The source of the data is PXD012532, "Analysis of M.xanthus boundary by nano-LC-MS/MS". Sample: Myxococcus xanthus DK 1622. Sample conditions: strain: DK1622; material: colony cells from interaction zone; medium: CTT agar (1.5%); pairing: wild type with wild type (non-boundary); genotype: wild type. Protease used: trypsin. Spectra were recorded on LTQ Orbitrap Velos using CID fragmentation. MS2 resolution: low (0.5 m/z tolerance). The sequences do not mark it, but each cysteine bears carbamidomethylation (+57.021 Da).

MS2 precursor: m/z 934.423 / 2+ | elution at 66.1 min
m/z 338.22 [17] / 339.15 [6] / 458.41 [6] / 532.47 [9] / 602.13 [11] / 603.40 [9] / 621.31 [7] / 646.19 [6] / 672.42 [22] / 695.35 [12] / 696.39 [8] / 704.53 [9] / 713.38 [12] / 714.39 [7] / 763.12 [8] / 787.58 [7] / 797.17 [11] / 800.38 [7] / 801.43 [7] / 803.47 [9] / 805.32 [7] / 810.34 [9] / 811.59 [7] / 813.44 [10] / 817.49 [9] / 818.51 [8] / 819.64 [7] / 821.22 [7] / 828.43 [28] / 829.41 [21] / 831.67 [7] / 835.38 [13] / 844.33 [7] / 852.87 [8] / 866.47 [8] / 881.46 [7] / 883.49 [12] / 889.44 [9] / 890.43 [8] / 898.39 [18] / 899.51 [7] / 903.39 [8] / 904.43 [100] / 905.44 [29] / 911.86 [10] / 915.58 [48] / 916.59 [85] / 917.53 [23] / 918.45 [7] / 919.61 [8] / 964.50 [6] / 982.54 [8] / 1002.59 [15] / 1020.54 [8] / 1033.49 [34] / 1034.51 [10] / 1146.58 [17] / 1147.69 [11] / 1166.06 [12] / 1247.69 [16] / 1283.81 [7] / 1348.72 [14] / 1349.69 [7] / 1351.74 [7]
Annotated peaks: 532.47 [y4], 904.43 [y7], 1033.49 [y8], 1146.58 [y9], 1247.69 [y10], 1348.72 [y11], 621.31 [b6], 835.38 [b8], 964.50 [b9], 603.40 [b6-H2O], 704.53 [b7-H2O], 817.49 [b8-H2O], 905.44 [y7 isotope], 1034.51 [y8 isotope], 1147.69 [y9 isotope], 1349.69 [y11 isotope]
Sequence: GADLYTTLEPCDHYGR
Certainty: very high, 99%
Modifications: only the fixed ones
Chemical formula: C80H118N22O28S
Matched intensity: 34%
Backbone bonds with an ion: 6 of 15
Species: Myxococcus xanthus
Precursor neutral mass: 1866.831 Da